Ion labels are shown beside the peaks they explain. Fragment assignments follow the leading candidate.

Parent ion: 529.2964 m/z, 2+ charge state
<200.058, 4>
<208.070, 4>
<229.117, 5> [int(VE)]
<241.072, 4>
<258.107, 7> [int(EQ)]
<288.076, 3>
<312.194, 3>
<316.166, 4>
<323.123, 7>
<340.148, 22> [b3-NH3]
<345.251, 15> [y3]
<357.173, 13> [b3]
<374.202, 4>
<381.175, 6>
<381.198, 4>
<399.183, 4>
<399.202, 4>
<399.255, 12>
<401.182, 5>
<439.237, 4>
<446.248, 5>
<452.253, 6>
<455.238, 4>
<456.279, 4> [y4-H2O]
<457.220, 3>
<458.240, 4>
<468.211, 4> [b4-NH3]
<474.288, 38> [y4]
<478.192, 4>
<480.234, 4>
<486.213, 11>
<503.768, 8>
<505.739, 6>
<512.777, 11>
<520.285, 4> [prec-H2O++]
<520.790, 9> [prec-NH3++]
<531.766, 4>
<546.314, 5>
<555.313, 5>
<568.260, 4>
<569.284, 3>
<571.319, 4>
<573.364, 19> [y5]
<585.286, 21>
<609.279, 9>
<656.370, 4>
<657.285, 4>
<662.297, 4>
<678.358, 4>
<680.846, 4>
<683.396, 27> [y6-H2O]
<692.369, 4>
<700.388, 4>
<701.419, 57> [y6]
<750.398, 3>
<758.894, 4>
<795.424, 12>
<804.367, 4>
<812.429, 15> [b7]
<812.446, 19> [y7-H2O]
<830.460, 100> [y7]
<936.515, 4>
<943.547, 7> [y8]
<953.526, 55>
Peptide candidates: {"NLEQVEVVK": 0.99}
Modified residues: none
Chemical formula: C46H80N12O16
Calculated mass: 1056.5815 Da
Error: -3.1 ppm
Share of listed intensity explained: 55%
Cleavages seen: 7 of 8
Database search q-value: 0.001
Cleavage: one end was not made by the enzyme
Residues whose order the peaks leave open: V8-K9

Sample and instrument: Sample organism: Caulobacter vibrioides NA1000. The sample: strain: NA1000; material: whole cells. Proteins were subjected to digestion with trypsin. Spectra were acquired on timsTOF Pro.